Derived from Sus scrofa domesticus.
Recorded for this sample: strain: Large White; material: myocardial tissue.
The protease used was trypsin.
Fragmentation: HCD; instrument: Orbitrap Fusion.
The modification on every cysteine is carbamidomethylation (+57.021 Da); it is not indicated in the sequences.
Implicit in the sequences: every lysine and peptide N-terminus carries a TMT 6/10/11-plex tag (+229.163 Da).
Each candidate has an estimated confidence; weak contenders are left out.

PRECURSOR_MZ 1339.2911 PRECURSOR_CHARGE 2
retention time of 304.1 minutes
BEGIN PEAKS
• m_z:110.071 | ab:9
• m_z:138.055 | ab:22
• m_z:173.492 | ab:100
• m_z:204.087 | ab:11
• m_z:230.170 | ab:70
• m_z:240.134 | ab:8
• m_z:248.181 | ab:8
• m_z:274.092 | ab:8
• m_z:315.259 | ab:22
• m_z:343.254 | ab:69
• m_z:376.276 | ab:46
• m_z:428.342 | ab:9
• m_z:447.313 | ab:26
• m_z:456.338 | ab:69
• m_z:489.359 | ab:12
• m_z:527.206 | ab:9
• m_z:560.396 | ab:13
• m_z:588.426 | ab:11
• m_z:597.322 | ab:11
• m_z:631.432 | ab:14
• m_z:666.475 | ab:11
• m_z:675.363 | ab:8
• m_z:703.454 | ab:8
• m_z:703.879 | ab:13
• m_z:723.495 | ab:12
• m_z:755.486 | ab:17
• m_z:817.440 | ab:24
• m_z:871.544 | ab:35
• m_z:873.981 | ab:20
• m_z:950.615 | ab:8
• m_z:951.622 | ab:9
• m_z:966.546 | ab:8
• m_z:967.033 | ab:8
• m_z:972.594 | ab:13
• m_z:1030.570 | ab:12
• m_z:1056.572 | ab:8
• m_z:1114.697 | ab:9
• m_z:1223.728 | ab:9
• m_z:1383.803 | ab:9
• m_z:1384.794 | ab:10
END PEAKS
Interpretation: LLPIGLNICAPGDQELIALAK
P(correct): 0.99
Lower-ranked matches: none
Modified residues: only the fixed ones
Chemical formula: C116[13C]8H211N27[15N]2O33S
Precursor mass error: +0.8 ppm
Explained intensity: 52%
Backbone bonds with an ion: 12 of 20
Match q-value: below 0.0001
Neutral mass: 2676.568 Da
Peak identities: y1 +K at 376.276, y2 +A at 447.313, y3 +L at 560.396, y4 +A at 631.432, y8 at 1114.697, y11 +PGD at 1383.803, b1 +L at 343.254, b2 +L at 456.338, b4 +PI at 666.475, b5 +G at 723.495, b7 +LN at 950.615, b9 +IC at 1223.728, a1 at 315.259, a2 at 428.342, internal-PGDQE at 527.206, intact tag at 230.170, b7 M+1 at 951.622